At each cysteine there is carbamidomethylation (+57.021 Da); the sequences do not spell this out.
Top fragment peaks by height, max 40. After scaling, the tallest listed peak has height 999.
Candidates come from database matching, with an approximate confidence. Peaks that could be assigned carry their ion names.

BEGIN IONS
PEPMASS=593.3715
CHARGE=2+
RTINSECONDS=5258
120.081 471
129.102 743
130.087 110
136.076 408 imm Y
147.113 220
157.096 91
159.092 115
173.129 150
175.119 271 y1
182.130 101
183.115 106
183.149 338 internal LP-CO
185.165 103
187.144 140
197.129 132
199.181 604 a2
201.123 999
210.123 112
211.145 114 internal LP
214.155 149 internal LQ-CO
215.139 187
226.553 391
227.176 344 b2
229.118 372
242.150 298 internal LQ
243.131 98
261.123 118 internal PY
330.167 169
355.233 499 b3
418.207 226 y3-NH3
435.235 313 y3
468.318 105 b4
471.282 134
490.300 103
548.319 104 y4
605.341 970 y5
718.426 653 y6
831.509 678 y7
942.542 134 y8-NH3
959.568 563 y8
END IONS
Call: ILQLLGLPYR
Probability: 0.99
Monoisotopic mass: 1184.7281 Da
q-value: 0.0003
Protein match: Serine--tRNA ligase (serS, H9U9M1)
Measured neutral mass: 1184.728 Da
Order not fixed by the main ion series: P8-Y9

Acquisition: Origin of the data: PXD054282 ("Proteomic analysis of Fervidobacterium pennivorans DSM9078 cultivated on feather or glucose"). Organism of origin: Fervidobacterium pennivorans DSM 9078. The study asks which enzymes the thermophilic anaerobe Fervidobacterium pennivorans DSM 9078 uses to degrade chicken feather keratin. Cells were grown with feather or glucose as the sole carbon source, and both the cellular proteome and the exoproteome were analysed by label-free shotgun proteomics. Recorded for this sample: strain: DSM 9078; genome: CP003260. Peptides were generated by digestion with trypsin. These spectra were measured on Orbitrap Exploris 480.